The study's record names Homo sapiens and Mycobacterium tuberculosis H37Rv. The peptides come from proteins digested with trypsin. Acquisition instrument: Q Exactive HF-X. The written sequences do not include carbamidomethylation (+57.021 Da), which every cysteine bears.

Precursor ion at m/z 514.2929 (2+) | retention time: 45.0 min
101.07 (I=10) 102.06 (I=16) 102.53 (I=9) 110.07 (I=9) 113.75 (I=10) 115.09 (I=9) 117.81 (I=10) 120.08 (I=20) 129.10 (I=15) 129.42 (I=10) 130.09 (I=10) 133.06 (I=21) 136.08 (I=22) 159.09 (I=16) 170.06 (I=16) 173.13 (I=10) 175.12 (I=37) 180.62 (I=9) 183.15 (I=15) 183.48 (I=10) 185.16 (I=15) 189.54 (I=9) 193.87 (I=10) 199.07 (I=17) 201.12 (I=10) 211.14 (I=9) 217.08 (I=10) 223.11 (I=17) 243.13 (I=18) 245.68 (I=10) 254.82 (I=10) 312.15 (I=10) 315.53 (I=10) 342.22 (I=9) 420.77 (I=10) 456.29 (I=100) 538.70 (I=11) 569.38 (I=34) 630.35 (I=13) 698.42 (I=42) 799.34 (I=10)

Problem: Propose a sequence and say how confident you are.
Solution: ESIEIPAIR
Est. probability: 0.99

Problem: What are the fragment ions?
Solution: a1 = 102.06 | int(SI-CO) = 173.13 | y1 = 175.12 | int(IP-CO) = 183.15 | b2-H2O = 199.07 | int(SI) = 201.12 | int(IP) = 211.14 | b2 = 217.08 | int(IE) = 243.13 | b3-H2O = 312.15 | y3-NH3 = 342.22 | y4 = 456.29 | y5 = 569.38 | y6 = 698.42

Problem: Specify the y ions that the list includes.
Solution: y1, y4, y5 and y6.